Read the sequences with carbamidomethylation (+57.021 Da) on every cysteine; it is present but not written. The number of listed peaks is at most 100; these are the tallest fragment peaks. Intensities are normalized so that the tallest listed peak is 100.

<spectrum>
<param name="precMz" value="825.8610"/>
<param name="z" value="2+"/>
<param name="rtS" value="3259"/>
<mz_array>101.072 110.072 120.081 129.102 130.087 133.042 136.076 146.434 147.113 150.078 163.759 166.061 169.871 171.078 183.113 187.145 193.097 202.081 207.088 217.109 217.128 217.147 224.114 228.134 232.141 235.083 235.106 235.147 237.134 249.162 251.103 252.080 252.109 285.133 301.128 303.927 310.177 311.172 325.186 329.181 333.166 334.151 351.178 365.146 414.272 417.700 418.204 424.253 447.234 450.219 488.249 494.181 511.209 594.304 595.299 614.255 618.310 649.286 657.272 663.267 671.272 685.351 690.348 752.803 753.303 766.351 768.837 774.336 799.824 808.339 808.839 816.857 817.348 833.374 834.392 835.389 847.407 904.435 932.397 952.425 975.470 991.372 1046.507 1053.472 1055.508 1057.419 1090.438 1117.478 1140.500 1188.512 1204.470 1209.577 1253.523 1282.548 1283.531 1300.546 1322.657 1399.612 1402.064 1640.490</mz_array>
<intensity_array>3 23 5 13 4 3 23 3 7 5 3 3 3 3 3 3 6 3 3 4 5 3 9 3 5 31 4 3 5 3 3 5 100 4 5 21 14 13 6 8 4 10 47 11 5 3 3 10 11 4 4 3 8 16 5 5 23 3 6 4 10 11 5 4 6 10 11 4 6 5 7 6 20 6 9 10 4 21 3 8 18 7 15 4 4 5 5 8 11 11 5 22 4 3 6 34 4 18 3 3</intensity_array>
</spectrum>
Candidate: NHVCSTWGDFHYK, 99%
Modifications: only the fixed ones; Elemental formula: C74H99N21O21S; Theoretical neutral mass: 1649.7045 Da; Precursor mass error: +1.8 ppm; Intensity explained: 55%; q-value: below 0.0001; From protein: Mucin-2 (Muc2, Q80Z19); Position in protein: 31-43; Taxon: Mus musculus; Observed mass: 1649.707 Da
Explained peaks:
| m/z | ion |
|---|---|
| 252.109 | b2 |
| 351.178 | b3 |
| 1300.546 | y10 |
| 235.083 | b2-NH3 |
| 110.072 | immonium H |
| 136.076 | immonium Y |
| 817.348 | prec-NH3 2+ |
| 1399.612 | y11 |
| 594.304 | y4 |
| 310.177 | y2 |
| 129.102 | y1-H2O |
| 768.837 | y12 2+ |
| 447.234 | y3 |
| 1140.500 | y9 |
| 671.272 | b11 2+ |
| 766.351 | y6 |
| 334.151 | b3-NH3 |
| 224.114 | a2 |
| 952.425 | y7 |
| 511.209 | b4 |
| 147.113 | y1 |
| 816.857 | prec-H2O 2+ |
| 753.303 | b12 2+ 13C |
| 1283.531 | y10-NH3 |
| 1204.470 | b10 |
| 301.128 | int HY |
| 1057.419 | b9 |
| 120.081 | immonium F |
| 237.134 | int HV |
| 333.166 | b3-H2O |
| 1053.472 | y8 |
| 752.803 | b12 2+ |
| 285.133 | int FH |
| 130.087 | y1-NH3 |
| 1282.548 | y10-H2O |
| 133.042 | immonium C(cam) |
| 494.181 | b4-NH3 |
Probable second peptide in the scan: NSYVAGQYDDAASYK, 2+, precursor 826.37. Ions: b2 202.081, b3 365.146, y8 932.397, y10 1117.478, y11 1188.512

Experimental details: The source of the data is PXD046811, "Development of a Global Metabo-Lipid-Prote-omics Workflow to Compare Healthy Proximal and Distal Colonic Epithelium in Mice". Derived from Mus musculus. The sample: genotype: wild type; health: healthy. Digestion protease: trypsin. Fragmentation by HCD; spectra measured on Q Exactive HF-X.